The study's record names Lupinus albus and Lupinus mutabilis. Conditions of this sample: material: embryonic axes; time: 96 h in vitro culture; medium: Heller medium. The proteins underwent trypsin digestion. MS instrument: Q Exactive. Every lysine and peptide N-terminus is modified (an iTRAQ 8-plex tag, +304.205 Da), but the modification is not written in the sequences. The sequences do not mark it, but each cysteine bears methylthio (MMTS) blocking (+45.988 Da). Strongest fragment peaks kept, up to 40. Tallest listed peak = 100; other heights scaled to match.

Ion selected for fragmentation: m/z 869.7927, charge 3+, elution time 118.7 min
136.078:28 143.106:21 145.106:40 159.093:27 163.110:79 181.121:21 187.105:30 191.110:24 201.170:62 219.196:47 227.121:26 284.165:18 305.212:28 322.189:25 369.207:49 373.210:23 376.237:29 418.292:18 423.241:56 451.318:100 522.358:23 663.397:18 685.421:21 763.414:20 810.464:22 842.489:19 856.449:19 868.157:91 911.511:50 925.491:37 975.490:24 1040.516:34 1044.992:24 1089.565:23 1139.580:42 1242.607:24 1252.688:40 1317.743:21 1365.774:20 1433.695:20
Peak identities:
136.078,Y immonium
305.212,cleaved tag
451.318,y1
522.358,y2
663.397,b4
685.421,y3
810.464,b5
911.511,y5
925.491,b6
1040.516,b7
1139.580,b8
1242.607,y8
1252.688,b9
1365.774,b10
Suggested sequence: SGTLFDN(deam)VLITDDPEYAK
Estimated probability: 0.99
Mods: deamidation on N7
Precursor error: -0.5 ppm
Bond coverage: 11 of 17
Precursor neutral mass: 2606.356 Da